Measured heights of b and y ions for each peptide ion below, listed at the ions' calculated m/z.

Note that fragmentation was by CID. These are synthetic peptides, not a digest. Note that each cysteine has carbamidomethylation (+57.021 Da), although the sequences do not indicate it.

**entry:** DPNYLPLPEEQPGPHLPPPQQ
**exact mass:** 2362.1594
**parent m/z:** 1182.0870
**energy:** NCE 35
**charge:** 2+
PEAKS
327.130(1) [b(3)]
372.188(2) [y(3)]
469.241(8) [y(4)]
490.193(14) [b(4)]
534.285(1) [y(10)(2+)]
566.293(36) [y(5)]
598.315(1) [y(11)(2+)]
603.277(56) [b(5)]
679.377(2) [y(6)]
700.330(3) [b(6)]
727.357(1) [y(13)(2+)]
775.884(21) [y(14)(2+)]
813.414(27) [b(7)]
816.436(1) [y(7)]
832.426(1) [y(15)(2+)]
880.952(67) [y(16)(2+)]
899.444(1) [b(16)(2+)]
910.467(1) [b(8)]
913.489(3) [y(8)]
937.494(35) [y(17)(2+)]
947.970(1) [b(17)(2+)]
970.510(4) [y(9)]
1019.026(10) [y(18)(2+)]
1039.510(3) [b(9)]
1045.023(1) [b(19)(2+)]
1067.563(36) [y(10)]
1076.047(15) [y(19)(2+)]
1109.052(11) [b(20)(2+)]
1124.573(9) [y(20)(2+)]
1168.552(3) [b(10)]
1195.622(11) [y(11)]
1296.611(13) [b(11)]
1324.664(6) [y(12)]
1393.663(1) [b(12)]
1450.685(1) [b(13)]
1453.707(2) [y(13)]
1547.738(1) [b(14)]
1550.760(89) [y(14)]
1663.844(3) [y(15)]
1684.797(1) [b(15)]
1760.897(100) [y(16)]
1797.881(15) [b(16)]
1873.981(7) [y(17)]
1894.933(2) [b(17)]
1991.986(1) [b(18)]
$$$$

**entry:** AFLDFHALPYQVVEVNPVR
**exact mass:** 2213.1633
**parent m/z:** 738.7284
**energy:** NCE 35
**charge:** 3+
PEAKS
219.113(1) [b(2)]
243.145(3) [y(4)(2+)]
274.187(1) [y(2)]
292.679(1) [y(5)(2+)]
332.197(1) [b(3)]
357.201(1) [y(6)(2+)]
366.179(1) [b(6)(2+)]
371.240(12) [y(3)]
406.735(6) [y(7)(2+)]
447.224(2) [b(4)]
456.269(15) [y(8)(2+)]
458.240(2) [b(8)(2+)]
485.283(32) [y(4)]
520.298(4) [y(9)(2+)]
584.352(37) [y(5)]
588.298(5) [b(10)(2+)]
594.292(2) [b(5)]
601.830(3) [y(10)(2+)]
650.356(61) [y(11)(2+)]
652.327(43) [b(11)(2+)]
701.861(100) [b(12)(2+)]
713.394(54) [y(6)]
731.351(6) [b(6)]
742.417(1) [y(13)(2+)]
751.396(12) [b(13)(2+)]
802.388(5) [b(7)]
812.462(52) [y(7)]
815.917(45) [b(14)(2+)]
865.451(32) [b(15)(2+)]
884.481(2) [y(15)(2+)]
911.531(17) [y(8)]
915.472(46) [b(8)]
922.473(21) [b(16)(2+)]
941.994(3) [y(16)(2+)]
970.999(2) [b(17)(2+)]
998.536(8) [y(17)(2+)]
1012.525(2) [b(9)]
1020.533(9) [b(18)(2+)]
1039.589(2) [y(9)]
1175.588(5) [b(10)]
1202.653(1) [y(10)]
1299.706(1) [y(11)]
1303.647(7) [b(11)]
1402.715(5) [b(12)]
1501.784(1) [b(13)]
1729.895(1) [b(15)]
$$$$

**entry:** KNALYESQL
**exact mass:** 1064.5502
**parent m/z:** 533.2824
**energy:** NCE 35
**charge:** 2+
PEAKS
243.145(12) [b(2)]
260.160(3) [y(2)]
314.182(8) [b(3)]
347.193(11) [y(3)]
360.190(1) [b(6)(2+)]
403.706(7) [b(7)(2+)]
427.266(25) [b(4)]
467.735(100) [b(8)(2+)]
476.235(36) [y(4)]
590.330(38) [b(5)]
639.298(22) [y(5)]
719.372(31) [b(6)]
752.383(27) [y(6)]
806.404(25) [b(7)]
823.420(11) [y(7)]
934.463(67) [b(8)]
937.463(4) [y(8)]
$$$$

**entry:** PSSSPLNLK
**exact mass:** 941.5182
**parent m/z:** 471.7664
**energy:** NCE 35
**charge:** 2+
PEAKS
147.113(3) [y(1)]
185.092(26) [b(2)]
244.166(1) [y(4)(2+)]
260.197(5) [y(2)]
272.124(4) [b(3)]
292.692(10) [y(5)(2+)]
359.156(8) [b(4)]
374.240(5) [y(3)]
379.724(1) [y(7)(2+)]
456.209(3) [b(5)]
487.324(3) [y(4)]
569.293(3) [b(6)]
584.377(53) [y(5)]
671.409(24) [y(6)]
683.336(4) [b(7)]
758.441(100) [y(7)]
796.420(5) [b(8)]
845.473(44) [y(8)]
$$$$

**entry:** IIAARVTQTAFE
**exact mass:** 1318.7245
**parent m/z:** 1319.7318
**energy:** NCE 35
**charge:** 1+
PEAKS
525.351(12) [b(5)]
595.272(4) [y(5)]
624.419(8) [b(6)]
696.320(1) [y(6)]
725.467(6) [b(7)]
795.388(2) [y(7)]
853.525(12) [b(8)]
951.489(8) [y(8)]
954.573(8) [b(9)]
1022.527(15) [y(9)]
1025.610(23) [b(10)]
1093.564(16) [y(10)]
1172.679(100) [b(11)]
1206.648(5) [y(11)]
$$$$

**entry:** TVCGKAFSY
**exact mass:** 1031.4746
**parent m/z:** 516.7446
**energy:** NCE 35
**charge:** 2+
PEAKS
182.081(7) [y(1)]
201.123(22) [b(2)]
269.113(6) [y(2)]
361.154(7) [b(3)]
382.692(1) [b(7)(2+)]
416.182(1) [y(3)]
416.687(66) [y(7)(2+)]
418.175(2) [b(4)]
426.208(3) [b(8)(2+)]
466.221(3) [y(8)(2+)]
487.219(1) [y(4)]
546.270(1) [b(5)]
615.314(1) [y(5)]
617.308(3) [b(6)]
672.335(19) [y(6)]
764.376(10) [b(7)]
832.366(100) [y(7)]
851.408(10) [b(8)]
931.434(1) [y(8)]
$$$$